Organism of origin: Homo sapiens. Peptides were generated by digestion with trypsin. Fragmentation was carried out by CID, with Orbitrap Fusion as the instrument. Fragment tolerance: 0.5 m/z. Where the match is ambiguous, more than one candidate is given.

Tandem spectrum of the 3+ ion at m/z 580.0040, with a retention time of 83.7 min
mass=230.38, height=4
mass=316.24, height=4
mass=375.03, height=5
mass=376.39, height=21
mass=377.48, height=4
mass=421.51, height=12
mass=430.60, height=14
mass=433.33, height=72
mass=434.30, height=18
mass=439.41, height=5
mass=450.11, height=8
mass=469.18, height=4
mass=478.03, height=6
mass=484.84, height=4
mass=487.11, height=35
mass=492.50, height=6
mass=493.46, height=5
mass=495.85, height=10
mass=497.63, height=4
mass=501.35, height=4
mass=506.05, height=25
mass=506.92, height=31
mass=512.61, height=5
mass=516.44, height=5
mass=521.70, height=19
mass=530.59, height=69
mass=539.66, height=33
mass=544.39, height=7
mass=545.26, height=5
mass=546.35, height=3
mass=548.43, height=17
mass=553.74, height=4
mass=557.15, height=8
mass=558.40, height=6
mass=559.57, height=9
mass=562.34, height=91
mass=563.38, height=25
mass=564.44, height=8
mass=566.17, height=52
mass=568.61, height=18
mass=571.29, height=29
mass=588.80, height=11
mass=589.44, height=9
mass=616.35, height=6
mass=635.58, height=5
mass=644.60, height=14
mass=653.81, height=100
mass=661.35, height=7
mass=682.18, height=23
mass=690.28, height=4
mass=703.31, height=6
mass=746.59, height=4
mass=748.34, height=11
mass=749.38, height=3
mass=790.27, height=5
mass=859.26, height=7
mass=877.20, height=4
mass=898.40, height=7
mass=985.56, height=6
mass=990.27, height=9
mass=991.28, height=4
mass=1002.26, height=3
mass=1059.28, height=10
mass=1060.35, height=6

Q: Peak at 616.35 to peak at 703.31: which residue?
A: Observed difference: 86.96. Matching residue: serine (S). Residue mass: 87.03.

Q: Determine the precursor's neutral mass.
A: Take the m/z, subtract 1.00728, multiply what remains by 3, and you get 1736.990 Da.

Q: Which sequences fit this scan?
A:
1. (+229.16)-VSSLSSSLSVEGK(+229.16) | 99%

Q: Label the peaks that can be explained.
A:
ion	m/z
y1	376.39
y1 M+1	377.48
y2	433.33
y2 M+1	434.30
b7²⁺	439.41
b8-H2O²⁺	487.11
b8²⁺	495.85
b9-H2O²⁺	530.59
b9²⁺	539.66
y3-H2O	544.39
y3	562.34
y3 M+1	563.38
b10²⁺	588.80
b4	616.35
b11-H2O²⁺	644.60
b11²⁺	653.81
y4	661.35
b12²⁺	682.18
b5	703.31
y5	748.34
y5 M+1	749.38

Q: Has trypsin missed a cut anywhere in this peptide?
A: Missed cleavages: none.